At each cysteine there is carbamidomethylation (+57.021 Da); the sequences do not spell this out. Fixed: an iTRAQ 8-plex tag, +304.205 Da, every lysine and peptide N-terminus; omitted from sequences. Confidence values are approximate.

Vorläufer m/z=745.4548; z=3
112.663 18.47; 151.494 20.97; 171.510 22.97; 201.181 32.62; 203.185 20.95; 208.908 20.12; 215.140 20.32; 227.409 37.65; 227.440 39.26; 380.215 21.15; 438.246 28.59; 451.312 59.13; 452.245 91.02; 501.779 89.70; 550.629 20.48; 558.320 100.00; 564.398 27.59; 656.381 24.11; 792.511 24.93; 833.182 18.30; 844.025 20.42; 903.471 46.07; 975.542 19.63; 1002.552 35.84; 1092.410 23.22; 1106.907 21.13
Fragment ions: 215.14 is int. LT, 451.31 is y1, 452.25 is b5 2+, 501.78 is b6 2+, 558.32 is b7 2+, 564.40 is y2, 656.38 is b9-H2O 2+, 792.51 is y4, 903.47 is b5, 1002.55 is b6
Best candidate: RESPEVLLTLDILK (very likely)
Mods: only the fixed ones
Formula: C87[13C]14H176N24[15N]2O29
Theoretical neutral mass: 2233.3507 Da
Error: -3.6 ppm
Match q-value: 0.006
Measured neutral mass: 2233.343 Da
Order not shown by the fragments: R1-E5, L8-L10, D11-I12

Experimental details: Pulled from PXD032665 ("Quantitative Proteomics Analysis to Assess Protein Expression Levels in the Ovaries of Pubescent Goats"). The sample was obtained from Capra hircus. Sample conditions: strain: Anhui white goat; material: ovary; itraq mix: prepubertal and pubertal ovaries. The protein sample was treated with trypsin for digestion. The instrument used was Q Exactive HF.